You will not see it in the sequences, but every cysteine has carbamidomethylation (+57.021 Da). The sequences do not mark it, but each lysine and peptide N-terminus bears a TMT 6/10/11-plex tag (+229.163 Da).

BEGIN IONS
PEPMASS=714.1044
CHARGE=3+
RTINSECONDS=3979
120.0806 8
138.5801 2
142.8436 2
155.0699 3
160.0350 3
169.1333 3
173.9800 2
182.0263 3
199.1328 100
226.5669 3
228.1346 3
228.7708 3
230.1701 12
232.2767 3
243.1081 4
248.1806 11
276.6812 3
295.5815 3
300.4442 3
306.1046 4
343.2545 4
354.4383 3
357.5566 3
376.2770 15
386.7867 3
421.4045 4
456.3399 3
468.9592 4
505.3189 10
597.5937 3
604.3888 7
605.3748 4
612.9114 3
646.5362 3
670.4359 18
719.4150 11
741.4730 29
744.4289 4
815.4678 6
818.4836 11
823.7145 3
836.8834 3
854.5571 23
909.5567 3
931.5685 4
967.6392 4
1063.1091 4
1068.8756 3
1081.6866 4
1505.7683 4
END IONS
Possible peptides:
* LLVDAILNQLVDVEK 99%
PTMs: only the fixed ones
Formula: C92[13C]8H172N20[15N]2O28
Theoretical neutral mass: 2139.2921 Da
Precursor mass error: -0.3 ppm
Explained intensity: 41%
Bonds covered: 13 of 14
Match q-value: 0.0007
Protein's organism: Rattus norvegicus
Measured neutral mass: 2139.291 Da
Assigned peaks:
230.1701  whole tag
343.2545  b1
376.2770  y1
456.3399  b2
505.3189  y2
604.3888  y3
670.4359  b4
719.4150  y4
741.4730  b5
818.4836  y5
854.5571  b6
931.5685  y6
967.6392  b7
1081.6866  b8

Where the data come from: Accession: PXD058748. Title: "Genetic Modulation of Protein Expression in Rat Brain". Organism(s): Rattus norvegicus. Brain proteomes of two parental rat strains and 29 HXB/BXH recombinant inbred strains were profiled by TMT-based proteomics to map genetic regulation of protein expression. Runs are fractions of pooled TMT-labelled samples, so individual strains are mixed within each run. Experimental condition: material: whole brain. The digestion used trypsin. The peptide ions were fragmented by HCD; the mass spectrometer was Orbitrap Fusion.